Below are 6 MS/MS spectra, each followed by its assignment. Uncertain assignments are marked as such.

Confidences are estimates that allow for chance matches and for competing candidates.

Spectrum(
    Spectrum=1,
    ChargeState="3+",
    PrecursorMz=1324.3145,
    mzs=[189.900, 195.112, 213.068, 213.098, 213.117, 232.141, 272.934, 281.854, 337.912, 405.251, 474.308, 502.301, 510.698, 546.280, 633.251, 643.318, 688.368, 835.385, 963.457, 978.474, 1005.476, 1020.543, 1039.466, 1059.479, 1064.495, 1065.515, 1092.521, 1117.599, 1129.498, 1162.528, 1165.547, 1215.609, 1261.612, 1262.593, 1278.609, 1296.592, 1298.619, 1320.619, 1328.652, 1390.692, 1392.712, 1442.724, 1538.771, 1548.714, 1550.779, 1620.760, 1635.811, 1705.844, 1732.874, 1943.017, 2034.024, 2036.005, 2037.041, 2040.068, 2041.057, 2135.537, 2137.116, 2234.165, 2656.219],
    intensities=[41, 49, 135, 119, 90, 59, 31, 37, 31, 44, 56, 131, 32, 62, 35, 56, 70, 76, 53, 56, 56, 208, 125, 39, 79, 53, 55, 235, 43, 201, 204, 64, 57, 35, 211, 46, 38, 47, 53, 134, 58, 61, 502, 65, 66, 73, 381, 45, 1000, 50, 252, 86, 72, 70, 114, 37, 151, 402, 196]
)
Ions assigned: 688.368 is y_6, 1005.476 is y_9 +STE, 1215.609 is y_11 +PI, 1538.771 is y_14 +PPE, 1635.811 is y_15 +P, 1732.874 is y_16 +P, 1943.017 is y_18 +PL, 2040.068 is y_19 +P, 1020.543 is y_19++, 2137.116 is y_20 +P, 2234.165 is y_21 +P, 1117.599 is y_21++, 195.112 is internal PP, 405.251 is internal PPPL, 502.301 is internal PPPPL, 2041.057 is y_19 isotope
Peptide matches:
1. SM[+15.9949]TNEAAAASAAAAAATEEPPPPLPPPPEPISTEPVETSR isolated at M+2 - strong, 85%
Formula: C170H270N44O63S; Monoisotopic mass: 3967.8997 Da; Protein's organism: Homo sapiens; Measured neutral mass: 3969.922 Da (M+2 peak)

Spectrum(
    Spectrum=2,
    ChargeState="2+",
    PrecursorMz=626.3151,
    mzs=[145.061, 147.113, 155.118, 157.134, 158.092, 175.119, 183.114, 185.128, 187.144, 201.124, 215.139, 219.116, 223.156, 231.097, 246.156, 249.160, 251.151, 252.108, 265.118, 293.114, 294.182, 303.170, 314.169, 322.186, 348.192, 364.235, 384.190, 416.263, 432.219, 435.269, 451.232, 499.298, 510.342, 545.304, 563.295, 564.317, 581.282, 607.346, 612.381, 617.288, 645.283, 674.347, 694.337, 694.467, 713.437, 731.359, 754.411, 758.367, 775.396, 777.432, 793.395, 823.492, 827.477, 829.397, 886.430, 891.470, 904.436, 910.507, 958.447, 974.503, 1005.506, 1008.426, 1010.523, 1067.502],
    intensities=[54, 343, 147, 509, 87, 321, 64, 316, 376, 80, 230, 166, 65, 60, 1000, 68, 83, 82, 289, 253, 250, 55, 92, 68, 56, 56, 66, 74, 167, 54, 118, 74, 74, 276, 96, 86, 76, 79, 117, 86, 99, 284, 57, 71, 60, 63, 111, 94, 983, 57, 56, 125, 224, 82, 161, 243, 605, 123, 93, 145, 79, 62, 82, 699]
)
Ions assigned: 175.119 is y_1 +R, 246.156 is y_2 +A, 432.219 is y_4 +AD, 545.304 is y_5 +L, 674.347 is y_6 +E, 775.396 is y_7 +T, 904.436 is y_8 +E, 1067.502 is y_9 +Y, 185.128 is b_2 +AL, 348.192 is b_3 +Y, 158.092 is y_1-NH3, 758.367 is y_7-NH3, 886.430 is y_8-H2O, 157.134 is a_2, 231.097 is internal ET, 265.118 is internal YE-CO, 293.114 is internal YE, 314.169 is internal ELA
Peptide matches:
1. ALYETELADAR - strong, 90%
Formula: C54H86N14O20; Monoisotopic mass: 1250.6143 Da; Measured neutral mass: 1250.616 Da

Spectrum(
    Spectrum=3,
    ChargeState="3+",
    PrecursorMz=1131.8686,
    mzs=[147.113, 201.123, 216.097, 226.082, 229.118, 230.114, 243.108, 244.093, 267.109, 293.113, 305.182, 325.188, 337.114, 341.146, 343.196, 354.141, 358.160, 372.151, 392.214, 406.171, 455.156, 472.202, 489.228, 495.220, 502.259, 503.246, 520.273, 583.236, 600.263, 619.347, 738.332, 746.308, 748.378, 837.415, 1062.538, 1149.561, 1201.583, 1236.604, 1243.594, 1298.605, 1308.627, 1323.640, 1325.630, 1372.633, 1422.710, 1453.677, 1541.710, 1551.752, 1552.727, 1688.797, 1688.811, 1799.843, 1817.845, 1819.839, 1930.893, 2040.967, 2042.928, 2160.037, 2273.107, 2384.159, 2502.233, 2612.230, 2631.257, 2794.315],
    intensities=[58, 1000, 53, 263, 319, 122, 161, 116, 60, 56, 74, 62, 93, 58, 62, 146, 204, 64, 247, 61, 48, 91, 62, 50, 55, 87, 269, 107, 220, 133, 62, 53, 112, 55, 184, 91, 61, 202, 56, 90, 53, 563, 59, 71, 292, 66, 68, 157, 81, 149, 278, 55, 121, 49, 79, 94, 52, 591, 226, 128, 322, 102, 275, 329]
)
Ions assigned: 748.378 is y_7, 503.246 is y_9++ +QE, 1688.797 is y_16, 1817.845 is y_17 +E, 1930.893 is y_18 +I, 2160.037 is y_20 +TQ, 2273.107 is y_21 +I, 2502.233 is y_23 +TQ, 2631.257 is y_24 +E, 2794.315 is y_25 +Y, 229.118 is b_2 +DI, 358.160 is b_3 +E, 472.202 is b_4 +N, 600.263 is b_5 +Q, 2040.967 is y_19-H2O, 2384.159 is y_22-NH3, 583.236 is b_5-NH3, 746.308 is b_6-NH3, 201.123 is a_2, 216.097 is internal QS, 226.082 is internal EN-H2O, 230.114 is internal TQ, 243.108 is internal NQ, 244.093 is internal EN, 267.109 is internal EH, 293.113 is internal YE, 325.188 is internal TQI-H2O, 343.196 is internal TQI, 354.141 is internal ENQ-H2O, 372.151 is internal ENQ, 406.171 is internal NQY, 495.220 is internal EHEV
Peptide matches:
1. DIENQYETQITQIEHEVSSSGQEVQSSAKE - strong, 90%
Formula: C140H221N39O59; Monoisotopic mass: 3392.5492 Da; Protein's organism: Homo sapiens; Measured neutral mass: 3392.584 Da

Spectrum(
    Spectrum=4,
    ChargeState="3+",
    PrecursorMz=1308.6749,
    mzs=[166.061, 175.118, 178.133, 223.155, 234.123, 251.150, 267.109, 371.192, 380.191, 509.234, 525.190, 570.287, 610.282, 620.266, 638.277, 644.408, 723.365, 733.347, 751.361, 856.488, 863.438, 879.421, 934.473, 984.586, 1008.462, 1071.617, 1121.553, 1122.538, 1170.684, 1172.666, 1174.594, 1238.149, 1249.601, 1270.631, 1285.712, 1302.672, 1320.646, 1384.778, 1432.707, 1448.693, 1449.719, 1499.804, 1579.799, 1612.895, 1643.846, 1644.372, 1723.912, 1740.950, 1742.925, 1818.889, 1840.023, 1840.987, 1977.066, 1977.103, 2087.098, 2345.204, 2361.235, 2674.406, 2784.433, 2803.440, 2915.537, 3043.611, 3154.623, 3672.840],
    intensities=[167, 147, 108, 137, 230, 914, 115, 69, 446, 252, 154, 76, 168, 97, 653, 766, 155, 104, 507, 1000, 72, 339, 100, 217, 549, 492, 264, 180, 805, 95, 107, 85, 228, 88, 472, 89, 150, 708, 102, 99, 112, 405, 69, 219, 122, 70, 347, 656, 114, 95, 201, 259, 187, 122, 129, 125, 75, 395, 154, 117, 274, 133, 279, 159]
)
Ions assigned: 175.118 is y_1 +R, 644.408 is y_6, 856.488 is y_8 +PD, 984.586 is y_9 +K, 1071.617 is y_10 +S, 1170.684 is y_11 +V, 1285.712 is y_12 +D, 1384.778 is y_13 +V, 1499.804 is y_14 +D, 1612.895 is y_15 +I, 1740.950 is y_16 +Q, 1840.023 is y_17 +V, 1977.066 is y_18 +H, 1238.149 is y_22++, 2674.406 is y_24 +AQ, 2915.537 is y_26 +LQ, 3672.840 is y_32, 251.150 is b_2 +LH, 380.191 is b_3 +E, 509.234 is b_4 +E, 638.277 is b_5 +E, 751.361 is b_6 +I, 879.421 is b_7 +Q, 1008.462 is b_8 +E, 1121.553 is b_9 +L, 1249.601 is b_10 +Q, 1320.646 is b_11 +A, 1448.693 is b_12 +Q, 1818.889 is b_15 +IQE, 1723.912 is y_16-NH3, 2087.098 is y_19-H2O, 2345.204 is y_21-NH3, 2784.433 is y_25-H2O, 3154.623 is y_28-H2O, 620.266 is b_5-H2O, 733.347 is b_6-H2O, 223.155 is a_2, 610.282 is a_5, 723.365 is a_6, 1302.672 is parent-NH3+++, 267.109 is internal HE, 371.192 is internal EIQ, 525.190 is internal HEEE
Peptide matches:
1. LHEEEIQELQAQIQEQHVQIDVDVSKPDLTAALR isolated at M+1 - moderate, 80%
2. LHEEEIQELQAQIQEQ[+0.9840]HVQIDVDVSKPDLTAALR - very weak, 5%
The 1 Da shift has two readings: isotope or deamidation.
Protein's organism: Homo sapiens; Measured neutral mass: 3923.003 Da (M+1 peak)

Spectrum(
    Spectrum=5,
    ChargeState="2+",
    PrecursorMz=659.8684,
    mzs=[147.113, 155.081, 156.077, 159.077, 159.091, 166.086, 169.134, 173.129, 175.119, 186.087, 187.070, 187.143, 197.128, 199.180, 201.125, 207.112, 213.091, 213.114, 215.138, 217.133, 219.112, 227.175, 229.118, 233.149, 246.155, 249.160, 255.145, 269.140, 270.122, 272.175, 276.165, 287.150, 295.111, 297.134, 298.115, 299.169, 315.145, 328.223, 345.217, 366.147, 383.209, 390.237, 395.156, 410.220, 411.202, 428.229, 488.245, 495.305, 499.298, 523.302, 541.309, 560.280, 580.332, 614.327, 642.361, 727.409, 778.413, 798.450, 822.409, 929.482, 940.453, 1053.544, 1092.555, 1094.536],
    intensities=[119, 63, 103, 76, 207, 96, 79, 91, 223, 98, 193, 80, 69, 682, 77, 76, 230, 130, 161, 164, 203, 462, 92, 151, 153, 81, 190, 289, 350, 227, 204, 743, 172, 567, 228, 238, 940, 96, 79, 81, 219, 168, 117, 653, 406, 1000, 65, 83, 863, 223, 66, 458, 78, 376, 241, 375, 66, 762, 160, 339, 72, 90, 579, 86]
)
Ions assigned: 175.119 is y_1 +R, 272.175 is y_2 +P, 499.298 is y_5 +GVA, 614.327 is y_6 +D, 727.409 is y_7 +I, 798.450 is y_8 +A, 929.482 is y_9 +M, 1092.555 is y_10 +Y, 227.175 is b_2 +LL, 390.237 is b_3 +Y, 255.145 is y_2-NH3, 199.180 is a_2, 366.147 is internal YMA
Peptide matches:
1. LLYMAIDGVAPR - strong, 90%
Formula: C60H99N15O16S; Monoisotopic mass: 1317.7115 Da; Protein's organism: Homo sapiens; Measured neutral mass: 1317.722 Da

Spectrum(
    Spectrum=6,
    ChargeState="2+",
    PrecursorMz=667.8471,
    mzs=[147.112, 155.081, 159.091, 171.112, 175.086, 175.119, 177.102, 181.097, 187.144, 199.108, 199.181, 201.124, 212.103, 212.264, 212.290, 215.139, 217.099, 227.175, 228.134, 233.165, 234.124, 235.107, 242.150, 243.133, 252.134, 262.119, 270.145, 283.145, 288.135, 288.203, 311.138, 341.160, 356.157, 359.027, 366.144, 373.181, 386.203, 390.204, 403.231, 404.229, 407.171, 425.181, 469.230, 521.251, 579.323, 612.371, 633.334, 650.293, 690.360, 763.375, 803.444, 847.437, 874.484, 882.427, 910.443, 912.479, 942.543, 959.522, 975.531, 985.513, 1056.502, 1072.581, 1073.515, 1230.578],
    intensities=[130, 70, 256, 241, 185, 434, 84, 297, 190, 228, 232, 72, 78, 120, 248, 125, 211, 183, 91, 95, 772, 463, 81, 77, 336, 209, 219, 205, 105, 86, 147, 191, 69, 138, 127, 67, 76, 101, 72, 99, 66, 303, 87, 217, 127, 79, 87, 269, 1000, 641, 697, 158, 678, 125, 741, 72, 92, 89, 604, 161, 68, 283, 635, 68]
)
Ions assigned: 175.119 is y_1 +R, 403.231 is y_3 +VE, 633.334 is y_5 +MV, 690.360 is y_6 +G, 803.444 is y_7 +I, 874.484 is y_8 +A, 975.531 is y_9 +T, 1072.581 is y_10 +P, 386.203 is y_3-NH3, 235.107 is a_2, 242.150 is internal AIG, 252.134 is internal PTA-H2O, 270.145 is internal PTA, 288.135 is internal GMV
Peptide matches:
1. DFPTAIGMVVER - strong, 90%
Formula: C59H95N15O18S; Monoisotopic mass: 1333.6700 Da; Protein's organism: Homo sapiens; Measured neutral mass: 1333.680 Da

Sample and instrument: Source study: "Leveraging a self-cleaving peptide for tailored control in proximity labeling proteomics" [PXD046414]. Sampled organism(s): Homo sapiens. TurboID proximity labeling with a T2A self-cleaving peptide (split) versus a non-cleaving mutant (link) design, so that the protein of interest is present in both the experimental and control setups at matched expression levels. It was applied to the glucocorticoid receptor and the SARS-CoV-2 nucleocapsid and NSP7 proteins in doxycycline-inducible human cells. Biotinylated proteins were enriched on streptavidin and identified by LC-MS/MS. Digestion enzyme: trypsin. Tandem mass spectra were obtained on Q Exactive HF. Charge deconvolution was applied to those fragments whose charge was readable.